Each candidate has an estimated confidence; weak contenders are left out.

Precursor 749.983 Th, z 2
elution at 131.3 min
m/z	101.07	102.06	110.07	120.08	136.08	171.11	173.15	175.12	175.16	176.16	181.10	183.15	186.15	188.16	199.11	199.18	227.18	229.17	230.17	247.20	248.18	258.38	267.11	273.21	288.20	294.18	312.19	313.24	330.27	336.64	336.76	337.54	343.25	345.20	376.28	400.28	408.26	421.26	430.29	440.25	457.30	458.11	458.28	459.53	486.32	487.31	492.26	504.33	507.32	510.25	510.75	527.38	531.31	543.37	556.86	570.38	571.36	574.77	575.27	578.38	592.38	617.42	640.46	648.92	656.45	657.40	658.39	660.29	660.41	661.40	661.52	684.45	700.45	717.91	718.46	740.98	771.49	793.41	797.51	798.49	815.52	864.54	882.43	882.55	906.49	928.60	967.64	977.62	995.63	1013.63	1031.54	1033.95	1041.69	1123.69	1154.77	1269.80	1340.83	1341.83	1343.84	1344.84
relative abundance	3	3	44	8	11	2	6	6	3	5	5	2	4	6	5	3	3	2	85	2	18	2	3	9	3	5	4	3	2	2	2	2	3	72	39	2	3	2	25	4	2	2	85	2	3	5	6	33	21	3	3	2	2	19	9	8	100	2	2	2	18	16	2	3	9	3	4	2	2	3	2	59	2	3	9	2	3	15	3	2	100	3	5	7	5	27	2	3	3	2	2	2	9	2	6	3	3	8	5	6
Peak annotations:
  571.36 b3
  815.52 y5
  230.17 tag ion
  458.28 b2
  345.20 b1
  684.45 b4
  376.28 y1
  504.33 y2
  928.60 y6
  430.29 a2
  543.37 a3
  617.42 y3
  1041.69 y7
  718.46 y4
  656.45 a4
  882.55 b6
  1154.77 y8
  181.10 int PT-18
  487.31 y2-17
  199.11 int PT
  294.18 int LPT-18
  440.25 int PTIQ
  312.19 int LPT
  797.51 y5-18
  995.63 b7
  864.54 b6-18
  486.32 y2-18
  227.18 int LI
  408.26 y5(2+)
  199.18 int LI-28
  977.62 b7-18
  101.07 imm Q
  740.98 precursor-18(2+)
  798.49 y5-17
  171.11 int PT-28
  1123.69 b8
  967.64 a7
  700.45 y4-18
Proposed sequence: [+229.1629]-DLILPTIQK[+229.1629] - confident, 99%
Modifications: a TMT 6/10/11-plex tag on the N-terminus and a TMT 6/10/11-plex tag on K9
Elemental formula: C64[13C]8H125N13[15N]2O18
Calculated monoisotopic mass: 1497.9536 Da
Backbone bonds with an ion: 8 of 8
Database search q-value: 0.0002
Taxon: Mus musculus
Neutral mass: 1497.951 Da

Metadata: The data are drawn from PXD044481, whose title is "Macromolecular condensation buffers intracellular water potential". Material from Mus musculus was analysed. Recorded for this sample: material: primary lung fibroblasts; tmt channels: control, hypoosmotic, hyperosmotic, low temperature, high temperature (duplicates) mixed in one run. The protease here was trypsin. Tandem mass spectra were obtained on Q Exactive by means of HCD fragmentation.